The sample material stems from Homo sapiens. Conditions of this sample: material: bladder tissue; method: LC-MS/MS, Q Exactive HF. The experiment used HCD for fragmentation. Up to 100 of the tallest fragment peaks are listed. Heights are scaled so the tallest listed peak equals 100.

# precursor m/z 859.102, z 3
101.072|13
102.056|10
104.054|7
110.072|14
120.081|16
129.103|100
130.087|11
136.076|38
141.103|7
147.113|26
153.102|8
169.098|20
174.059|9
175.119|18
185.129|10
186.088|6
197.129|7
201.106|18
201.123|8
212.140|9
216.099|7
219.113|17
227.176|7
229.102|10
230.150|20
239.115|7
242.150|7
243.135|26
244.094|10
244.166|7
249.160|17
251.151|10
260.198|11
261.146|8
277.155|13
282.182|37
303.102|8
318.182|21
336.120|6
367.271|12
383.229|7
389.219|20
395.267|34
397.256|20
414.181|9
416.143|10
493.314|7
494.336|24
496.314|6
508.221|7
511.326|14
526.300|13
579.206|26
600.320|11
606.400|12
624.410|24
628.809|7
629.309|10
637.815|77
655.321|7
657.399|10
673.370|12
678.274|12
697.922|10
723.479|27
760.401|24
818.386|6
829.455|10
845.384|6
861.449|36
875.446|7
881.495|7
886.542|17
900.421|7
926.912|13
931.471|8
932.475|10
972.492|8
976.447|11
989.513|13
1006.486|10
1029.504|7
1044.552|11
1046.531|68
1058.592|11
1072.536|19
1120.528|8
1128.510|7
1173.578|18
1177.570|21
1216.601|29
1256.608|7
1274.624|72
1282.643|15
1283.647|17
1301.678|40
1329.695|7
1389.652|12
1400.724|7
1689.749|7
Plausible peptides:
1. KTPALIVYGDQDPMGQTSFEHLK	99%
Elemental formula: C115H179N29O36S | Calculated mass: 2574.2788 Da | Explained intensity: 70% | Source protein: Putative protein-lysine deacylase ABHD14B (ABHD14B, Q96IU4) | Residues: 151-173 | Taxon: Homo sapiens | Stretches of unproven order: K1-T2, P3-L5, G9-D10
Labelled peaks:
imm. Q	101.072
imm. E	102.056
imm. M	104.054
imm. H	110.072
imm. F	120.081
y1-H2O	129.103
y1-NH3	130.087
imm. Y	136.076
internal PA-CO	141.103
y1	147.113
internal PA	169.098
internal AL	185.129
internal GQ	186.088
internal PM-CO	201.106
b2-H2O	212.140
internal DQ-CO	216.099
internal LI	227.176
internal PM	229.102
b2	230.150
internal DQ	244.094
internal HL	251.151
y2	260.198
internal PAL	282.182
internal YGD	336.120
internal TPAL	383.229
internal PALI	395.267
y3	397.256
internal FEH	414.181
internal GDQD	416.143
b5-H2O	493.314
internal PALIV	494.336
b5	511.326
y4	526.300
b6-H2O	606.400
b6	624.410
y11-H2O^2	628.809
y11-H2O^2 isotope	629.309
y11^2	637.815
internal PALIVY	657.399
y5	673.370
b7	723.479
y6	760.401
y15^2	845.384
y7	861.449
b8	886.542
y16^2	926.912
y17^2	976.447
y8	989.513
y9-NH3	1029.504
y9	1046.531
b10	1058.592
y21^2	1173.578
y10	1177.570
y11-H2O	1256.608
y11	1274.624
b12	1301.678
y12	1389.652
y15	1689.749